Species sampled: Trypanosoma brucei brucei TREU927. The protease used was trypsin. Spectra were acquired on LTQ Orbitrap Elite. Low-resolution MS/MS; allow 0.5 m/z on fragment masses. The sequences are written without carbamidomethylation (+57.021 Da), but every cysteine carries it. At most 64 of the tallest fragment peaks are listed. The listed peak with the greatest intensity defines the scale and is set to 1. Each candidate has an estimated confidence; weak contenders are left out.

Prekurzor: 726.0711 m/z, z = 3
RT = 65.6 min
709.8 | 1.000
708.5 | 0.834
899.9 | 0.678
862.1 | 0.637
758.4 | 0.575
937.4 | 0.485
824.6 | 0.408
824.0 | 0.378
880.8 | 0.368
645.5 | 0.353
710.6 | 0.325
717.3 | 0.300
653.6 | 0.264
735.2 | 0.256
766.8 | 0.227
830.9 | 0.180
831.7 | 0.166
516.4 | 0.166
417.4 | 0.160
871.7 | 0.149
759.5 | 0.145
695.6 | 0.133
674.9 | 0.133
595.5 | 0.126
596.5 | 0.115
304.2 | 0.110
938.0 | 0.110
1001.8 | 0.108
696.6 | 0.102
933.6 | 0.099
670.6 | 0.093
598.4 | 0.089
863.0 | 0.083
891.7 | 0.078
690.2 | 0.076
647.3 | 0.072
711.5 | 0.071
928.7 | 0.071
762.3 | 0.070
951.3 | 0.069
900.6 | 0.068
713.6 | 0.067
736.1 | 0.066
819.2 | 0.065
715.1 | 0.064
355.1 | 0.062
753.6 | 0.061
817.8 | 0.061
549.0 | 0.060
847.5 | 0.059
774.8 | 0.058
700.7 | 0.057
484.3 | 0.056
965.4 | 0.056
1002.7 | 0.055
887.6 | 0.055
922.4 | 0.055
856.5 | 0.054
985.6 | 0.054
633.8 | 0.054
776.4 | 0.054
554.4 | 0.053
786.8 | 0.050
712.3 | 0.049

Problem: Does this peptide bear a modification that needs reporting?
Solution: Modifications to report: none.

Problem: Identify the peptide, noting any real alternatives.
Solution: RPVEIIPQEENLLEVLER
Certainty: 0.99

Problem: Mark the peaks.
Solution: 304.2 y2, 417.4 y3, 516.4 y4, 595.5 b5, 645.5 y5, 653.6 b11^2, 708.5 b6, 709.8 b12^2, 735.2 y12^2, 758.4 y6, 759.5 y6+i, 766.8 b13^2, 830.9 b14^2, 871.7 y7 or b15-H2O^2, 880.8 b15^2, 933.6 b8, 937.4 b16^2, 985.6 y8, 1001.8 b17^2 or y17-H2O^2

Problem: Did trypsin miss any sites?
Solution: Missed cleavages: none.

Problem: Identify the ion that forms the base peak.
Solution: For m/z 709.8, the assignment is b12^2: the first 12 residues (RPVEIIPQEENL), charge 2+.

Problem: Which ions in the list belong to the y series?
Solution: y2, y3, y4, y5, y6, y8 and y12.